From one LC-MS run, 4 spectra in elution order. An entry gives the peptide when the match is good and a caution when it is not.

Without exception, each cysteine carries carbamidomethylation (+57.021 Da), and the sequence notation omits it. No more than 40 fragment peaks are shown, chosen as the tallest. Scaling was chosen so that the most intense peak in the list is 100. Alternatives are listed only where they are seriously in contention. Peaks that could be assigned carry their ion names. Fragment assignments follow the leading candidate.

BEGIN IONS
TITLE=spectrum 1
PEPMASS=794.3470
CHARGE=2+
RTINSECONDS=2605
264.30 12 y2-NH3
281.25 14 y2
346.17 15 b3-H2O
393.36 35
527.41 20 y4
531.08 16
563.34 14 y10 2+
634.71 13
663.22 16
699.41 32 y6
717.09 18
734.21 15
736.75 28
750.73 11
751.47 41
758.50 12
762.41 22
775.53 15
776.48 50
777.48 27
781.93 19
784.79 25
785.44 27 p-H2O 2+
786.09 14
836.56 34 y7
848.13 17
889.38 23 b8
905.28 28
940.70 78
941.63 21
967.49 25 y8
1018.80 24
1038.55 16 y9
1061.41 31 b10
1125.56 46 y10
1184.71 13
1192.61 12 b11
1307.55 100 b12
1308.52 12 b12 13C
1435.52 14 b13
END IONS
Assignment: DFTVSAMHGDMDQK(+6) - very strong
Formula: C59[13C]6H100N18O24S2
Error: -0.4 ppm

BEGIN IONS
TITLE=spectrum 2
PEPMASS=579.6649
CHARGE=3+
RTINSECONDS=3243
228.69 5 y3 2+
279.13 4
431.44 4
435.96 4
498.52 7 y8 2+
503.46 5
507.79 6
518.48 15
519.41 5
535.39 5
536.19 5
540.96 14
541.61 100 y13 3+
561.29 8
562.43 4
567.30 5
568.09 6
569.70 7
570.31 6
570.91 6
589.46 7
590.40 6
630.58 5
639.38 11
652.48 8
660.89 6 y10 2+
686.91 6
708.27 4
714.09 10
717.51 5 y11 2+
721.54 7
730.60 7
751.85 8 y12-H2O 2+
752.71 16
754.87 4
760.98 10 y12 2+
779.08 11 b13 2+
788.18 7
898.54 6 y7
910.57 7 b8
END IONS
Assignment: DTSLYR(+6)PALEELR(+6)R(+6) - very strong
Formula: C56[13C]18H123N23O24
Error: +0.8 ppm

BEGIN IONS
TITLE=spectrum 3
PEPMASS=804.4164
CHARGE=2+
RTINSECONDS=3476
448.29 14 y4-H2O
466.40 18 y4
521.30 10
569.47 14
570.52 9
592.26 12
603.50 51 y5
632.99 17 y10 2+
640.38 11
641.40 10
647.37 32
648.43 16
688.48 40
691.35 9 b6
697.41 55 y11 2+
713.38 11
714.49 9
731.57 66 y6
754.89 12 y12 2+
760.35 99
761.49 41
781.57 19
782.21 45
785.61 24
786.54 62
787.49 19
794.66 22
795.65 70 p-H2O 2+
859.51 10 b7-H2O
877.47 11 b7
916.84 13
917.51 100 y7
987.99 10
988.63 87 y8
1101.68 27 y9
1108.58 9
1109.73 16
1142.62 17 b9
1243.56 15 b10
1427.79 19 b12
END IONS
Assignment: VDEYLAWQHTALR(+6) - very strong
Formula: C67[13C]6H108N20O21
Error: -1.0 ppm

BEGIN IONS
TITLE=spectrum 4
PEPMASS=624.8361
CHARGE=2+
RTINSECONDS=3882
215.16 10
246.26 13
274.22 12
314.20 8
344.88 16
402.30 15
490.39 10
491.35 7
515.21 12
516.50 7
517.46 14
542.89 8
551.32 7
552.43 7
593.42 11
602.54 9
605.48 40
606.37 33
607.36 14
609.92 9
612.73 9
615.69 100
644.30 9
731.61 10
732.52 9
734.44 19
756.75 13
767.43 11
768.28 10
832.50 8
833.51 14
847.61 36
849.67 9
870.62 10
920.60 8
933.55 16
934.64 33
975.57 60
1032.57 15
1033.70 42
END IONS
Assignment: unassigned

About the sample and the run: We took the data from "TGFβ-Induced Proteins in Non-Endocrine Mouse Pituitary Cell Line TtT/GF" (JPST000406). This sample is of Mus musculus origin. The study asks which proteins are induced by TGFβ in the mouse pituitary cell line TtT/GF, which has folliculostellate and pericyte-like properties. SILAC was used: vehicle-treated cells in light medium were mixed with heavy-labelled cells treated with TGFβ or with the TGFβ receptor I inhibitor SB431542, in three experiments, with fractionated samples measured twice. The protease used was trypsin. The instrument in this experiment was LTQ Orbitrap. Fragment m/z values are accurate only to about 0.5.